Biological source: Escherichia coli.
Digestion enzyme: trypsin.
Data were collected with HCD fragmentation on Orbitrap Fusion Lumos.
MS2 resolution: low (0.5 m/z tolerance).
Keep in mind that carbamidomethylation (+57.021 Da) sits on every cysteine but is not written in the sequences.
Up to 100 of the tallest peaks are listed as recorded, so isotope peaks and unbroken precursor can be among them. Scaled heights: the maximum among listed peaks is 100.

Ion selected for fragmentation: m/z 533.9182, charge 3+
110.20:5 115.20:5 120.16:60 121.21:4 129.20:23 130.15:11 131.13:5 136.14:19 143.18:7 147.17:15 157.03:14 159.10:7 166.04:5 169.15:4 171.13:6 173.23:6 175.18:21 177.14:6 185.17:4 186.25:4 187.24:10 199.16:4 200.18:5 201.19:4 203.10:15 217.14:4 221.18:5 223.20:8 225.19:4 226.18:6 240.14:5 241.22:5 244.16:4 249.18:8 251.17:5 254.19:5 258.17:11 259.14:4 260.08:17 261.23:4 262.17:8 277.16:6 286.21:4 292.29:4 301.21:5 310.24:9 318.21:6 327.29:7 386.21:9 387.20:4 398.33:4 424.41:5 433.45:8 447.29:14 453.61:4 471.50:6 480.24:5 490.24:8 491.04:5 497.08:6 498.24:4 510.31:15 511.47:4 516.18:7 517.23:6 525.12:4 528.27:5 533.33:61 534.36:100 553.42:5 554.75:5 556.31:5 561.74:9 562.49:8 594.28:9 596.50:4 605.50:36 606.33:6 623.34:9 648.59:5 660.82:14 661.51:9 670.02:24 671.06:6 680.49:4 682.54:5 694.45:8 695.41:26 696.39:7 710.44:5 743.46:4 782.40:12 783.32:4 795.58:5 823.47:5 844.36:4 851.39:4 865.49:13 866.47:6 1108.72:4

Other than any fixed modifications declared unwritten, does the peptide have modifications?
None.

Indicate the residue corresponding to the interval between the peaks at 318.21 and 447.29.
The difference is 129.08, which corresponds to glutamate (E), residue mass 129.04.

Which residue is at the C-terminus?
It is lysine (K).

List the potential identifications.
GGFESYQERVEGNK
Probability correct: 99%

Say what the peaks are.
115.20 → b2
120.16 → immonium F
129.20 → y1-18
136.14 → immonium Y
147.17 → y1
262.17 → b3
301.21 → y3-17
318.21 → y3
447.29 → y4
480.24 → y8(2+)
561.74 → y9(2+)
605.50 → y10(2+)
623.34 → b6-18
670.02 → y11(2+)
743.46 → y12(2+)

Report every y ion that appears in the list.
y1, y3, y4, y8, y9, y10, y11 and y12.

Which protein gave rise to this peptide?
Catalase HPII (katE, P21179), residues 480 to 493.

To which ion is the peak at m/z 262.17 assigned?
Identity of m/z 262.17: b3 - the first 3 residues (GGF), charge 1+.

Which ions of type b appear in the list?
b2 and b3.